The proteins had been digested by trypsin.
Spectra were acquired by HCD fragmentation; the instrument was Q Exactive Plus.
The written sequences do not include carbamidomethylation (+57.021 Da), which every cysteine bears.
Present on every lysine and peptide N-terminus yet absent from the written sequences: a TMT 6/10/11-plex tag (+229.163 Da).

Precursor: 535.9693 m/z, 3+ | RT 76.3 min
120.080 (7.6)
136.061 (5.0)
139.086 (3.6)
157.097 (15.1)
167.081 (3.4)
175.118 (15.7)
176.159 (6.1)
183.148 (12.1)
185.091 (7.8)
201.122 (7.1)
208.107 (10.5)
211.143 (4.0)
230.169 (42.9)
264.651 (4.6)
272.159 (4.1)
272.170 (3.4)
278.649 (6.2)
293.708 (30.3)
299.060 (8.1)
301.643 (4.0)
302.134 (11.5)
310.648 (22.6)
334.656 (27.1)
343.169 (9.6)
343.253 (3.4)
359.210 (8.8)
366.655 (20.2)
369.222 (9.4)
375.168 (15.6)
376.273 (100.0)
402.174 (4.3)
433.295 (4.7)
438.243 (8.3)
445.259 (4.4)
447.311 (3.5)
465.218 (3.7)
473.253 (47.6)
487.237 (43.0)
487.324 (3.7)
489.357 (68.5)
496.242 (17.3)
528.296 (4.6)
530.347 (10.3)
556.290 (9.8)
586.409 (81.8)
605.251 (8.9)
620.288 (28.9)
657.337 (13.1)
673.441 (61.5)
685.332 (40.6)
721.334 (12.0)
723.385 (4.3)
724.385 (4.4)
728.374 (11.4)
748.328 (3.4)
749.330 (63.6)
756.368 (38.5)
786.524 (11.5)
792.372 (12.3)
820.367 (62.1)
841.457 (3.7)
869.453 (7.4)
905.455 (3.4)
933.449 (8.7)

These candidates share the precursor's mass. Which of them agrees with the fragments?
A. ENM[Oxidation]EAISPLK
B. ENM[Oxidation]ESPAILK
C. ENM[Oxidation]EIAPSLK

(A)

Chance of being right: 0.99
Peaks accounted for: 157.097 = internal SP-CO; 167.081 = internal SP-H2O; 183.148 = internal PL-CO; 185.091 = internal SP; 201.122 = internal IS; 211.143 = internal PL; 230.169 = tag ion; 272.159 = internal AIS; 293.708 = y3^2+; 359.210 = b1; 376.273 = y1; 445.259 = a2; 473.253 = b2; 489.357 = y2; 556.290 = b3-CH4SO; 586.409 = y3; 620.288 = b3; 673.441 = y4; 685.332 = b4-CH4SO; 721.334 = a4; 749.330 = b4; 756.368 = b5-CH4SO; 786.524 = y5; 792.372 = a5; 820.367 = b5; 869.453 = b6-CH4SO; 905.455 = a6; 933.449 = b6